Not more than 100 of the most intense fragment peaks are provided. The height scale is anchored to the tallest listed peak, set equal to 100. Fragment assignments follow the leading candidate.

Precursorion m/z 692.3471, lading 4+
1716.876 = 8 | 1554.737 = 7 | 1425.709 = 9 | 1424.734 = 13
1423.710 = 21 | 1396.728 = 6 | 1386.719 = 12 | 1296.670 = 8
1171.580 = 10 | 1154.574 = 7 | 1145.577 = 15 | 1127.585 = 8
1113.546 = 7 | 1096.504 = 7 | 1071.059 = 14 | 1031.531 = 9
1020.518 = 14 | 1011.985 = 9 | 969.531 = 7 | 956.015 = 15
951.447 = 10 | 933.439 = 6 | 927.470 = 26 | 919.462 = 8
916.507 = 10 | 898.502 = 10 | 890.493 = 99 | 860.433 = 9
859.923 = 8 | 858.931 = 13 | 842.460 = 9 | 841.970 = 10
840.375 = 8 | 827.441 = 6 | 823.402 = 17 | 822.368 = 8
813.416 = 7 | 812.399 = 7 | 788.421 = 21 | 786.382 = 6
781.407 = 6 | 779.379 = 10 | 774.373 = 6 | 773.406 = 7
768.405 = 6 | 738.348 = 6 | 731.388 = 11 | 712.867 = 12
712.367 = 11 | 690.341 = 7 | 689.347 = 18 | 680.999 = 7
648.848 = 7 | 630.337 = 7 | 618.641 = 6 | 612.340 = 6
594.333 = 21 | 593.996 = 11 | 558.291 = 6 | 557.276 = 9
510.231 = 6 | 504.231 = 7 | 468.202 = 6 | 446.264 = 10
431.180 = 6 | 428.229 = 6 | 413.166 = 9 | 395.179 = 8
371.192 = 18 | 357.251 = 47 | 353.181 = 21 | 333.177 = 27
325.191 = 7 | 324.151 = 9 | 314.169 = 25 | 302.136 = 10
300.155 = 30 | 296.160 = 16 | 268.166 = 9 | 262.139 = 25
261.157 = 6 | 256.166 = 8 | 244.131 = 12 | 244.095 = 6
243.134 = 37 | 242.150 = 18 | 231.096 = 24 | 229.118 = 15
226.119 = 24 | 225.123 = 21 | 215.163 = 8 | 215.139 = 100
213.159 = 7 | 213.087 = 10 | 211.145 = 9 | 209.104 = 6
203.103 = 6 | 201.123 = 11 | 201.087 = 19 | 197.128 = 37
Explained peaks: 242.150 int. GAL, 244.131 y2-18, 262.139 y2, 296.160 int. EIA-18, 300.155 b3, 314.169 int. EIA, 333.177 y3, 353.181 int. EIQ-18, 371.192 int. EIQ, 428.229 int. IQW, 446.264 y4, 468.202 int. HAMQ, 618.641 y17^3, 689.347 y6, 774.373 b20^3, 788.421 y7, 823.402 y15^2, 858.931 y16^2, 859.923 b15-17^2, 898.502 y8-18, 916.507 y8, 927.470 y17^2, 1011.985 y18-17^2, 1020.518 y18^2, 1031.531 y9, 1113.546 y19^2, 1127.585 y10-18, 1145.577 y10, 1386.719 y13, 1716.876 y16
Sequence: AVEIQWWHAMQGALNDKVNEIADK
Certainty: 99%
Close rivals: none
Mods: none; Formula: C123H188N34O37S; Theoretical neutral mass: 2765.3595 Da; Precursor mass error: -0.1 ppm; Bonds covered: 15 of 23; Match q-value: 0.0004; From protein: sn-glycerol-3-phosphate-binding periplasmic protein UgpB (ugpB, Q1LLP2); Location: 25-48; Precursor neutral mass: 2765.359 Da; Order not shown by the fragments: A1-E3, I4-Q5, M10-Q11, G12-L14, N19-E20, D23-K24

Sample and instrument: Organism(s): Cupriavidus metallidurans CH34. Conditions of this sample: medium: Tris-buffered mineral salt medium with sodium gluconate. Digestion protease: trypsin. Instrument used: Orbitrap Exploris 480. Fragmentation used: HCD.